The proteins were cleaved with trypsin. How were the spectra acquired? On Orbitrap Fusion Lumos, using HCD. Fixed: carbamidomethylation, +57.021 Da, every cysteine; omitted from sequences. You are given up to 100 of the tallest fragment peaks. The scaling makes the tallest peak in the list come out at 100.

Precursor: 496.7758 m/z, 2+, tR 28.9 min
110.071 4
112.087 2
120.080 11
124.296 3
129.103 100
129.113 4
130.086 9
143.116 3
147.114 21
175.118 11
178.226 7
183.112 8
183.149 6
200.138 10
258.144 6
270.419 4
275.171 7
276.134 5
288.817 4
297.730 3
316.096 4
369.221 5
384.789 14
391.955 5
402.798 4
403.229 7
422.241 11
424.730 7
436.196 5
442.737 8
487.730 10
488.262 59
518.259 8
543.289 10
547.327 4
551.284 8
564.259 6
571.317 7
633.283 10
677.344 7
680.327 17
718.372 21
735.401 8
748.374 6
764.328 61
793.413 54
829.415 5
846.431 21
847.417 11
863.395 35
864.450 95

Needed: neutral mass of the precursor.
(m/z − 1.00728) × 2 = 991.537 Da.

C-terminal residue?
K, lysine.

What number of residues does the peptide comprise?
Residues: 8.

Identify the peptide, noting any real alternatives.
1) KALEEFQK, probability 99%

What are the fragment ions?
y1-18 = 129.103 | y7 = 864.450 | parent-17^2+ = 488.262 | y6 = 793.413 | y1 = 147.114 | b7 = 846.431 | b6 = 718.372 | y5 = 680.327 | y7-17 = 847.417 | Imm-F = 120.080 | y3 = 422.241 | b2 = 200.138 | y1-17 = 130.086 | y4 = 551.284 | b2-17 = 183.112 | y2 = 275.171 | b5 = 571.317 | y2-17 = 258.144 | int. FQ = 276.134 | b7-17 = 829.415